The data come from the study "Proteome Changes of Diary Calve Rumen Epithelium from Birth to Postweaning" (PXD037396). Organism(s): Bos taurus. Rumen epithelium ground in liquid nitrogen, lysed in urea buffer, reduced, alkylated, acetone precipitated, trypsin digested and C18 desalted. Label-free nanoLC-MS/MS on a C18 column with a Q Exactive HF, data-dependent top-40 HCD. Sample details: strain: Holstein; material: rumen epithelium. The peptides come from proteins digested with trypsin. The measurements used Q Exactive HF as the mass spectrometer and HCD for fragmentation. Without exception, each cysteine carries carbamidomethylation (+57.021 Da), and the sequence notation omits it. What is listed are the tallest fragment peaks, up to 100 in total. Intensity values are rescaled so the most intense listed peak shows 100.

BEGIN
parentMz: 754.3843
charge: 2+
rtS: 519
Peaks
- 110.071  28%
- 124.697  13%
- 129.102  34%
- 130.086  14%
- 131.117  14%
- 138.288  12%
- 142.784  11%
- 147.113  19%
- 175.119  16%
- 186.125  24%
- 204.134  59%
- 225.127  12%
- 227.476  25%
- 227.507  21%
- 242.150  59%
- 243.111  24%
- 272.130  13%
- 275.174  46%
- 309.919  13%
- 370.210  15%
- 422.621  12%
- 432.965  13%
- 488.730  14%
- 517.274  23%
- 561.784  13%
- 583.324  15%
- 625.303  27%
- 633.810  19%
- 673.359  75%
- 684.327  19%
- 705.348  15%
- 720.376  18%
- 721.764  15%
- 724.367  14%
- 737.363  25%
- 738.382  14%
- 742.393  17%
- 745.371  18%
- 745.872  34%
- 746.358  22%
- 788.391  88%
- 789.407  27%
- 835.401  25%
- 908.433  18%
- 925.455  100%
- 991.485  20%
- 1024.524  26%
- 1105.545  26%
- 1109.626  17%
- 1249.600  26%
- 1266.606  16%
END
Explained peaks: y1 147.113; y2 204.134; y3 275.174; y5 517.274; y7 673.359; y8 788.391; y9 925.455; y10 1024.524; y12 1266.606; y12^2 633.810; b2 242.150; b3 370.210; b5 583.324; b6 720.376; b7 835.401; b9 991.485; b10 1105.545; y1-H2O 129.102; y1-NH3 130.086; y2-H2O 186.125; y9-NH3 908.433; y12-NH3 1249.600; y12-NH3^2 625.303; b2-NH3 225.127; precursor-H2O^2 745.371; precursor-NH3^2 745.872; QN internal 243.111; imm H 110.071
Sequence: LQQNVHN[+0.9840]GVNQAGK, probability 0.99
Formula: C62H102N22O22
Precursor mass error: +0.1 ppm
Explained intensity: 71%
Backbone bonds with an ion: 11 of 13
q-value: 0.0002
From protein: Suprabasin (SBSN, A6QQF6)
Protein positions: 493-506
Residues the ladder does not order: L1-Q2, G8-V9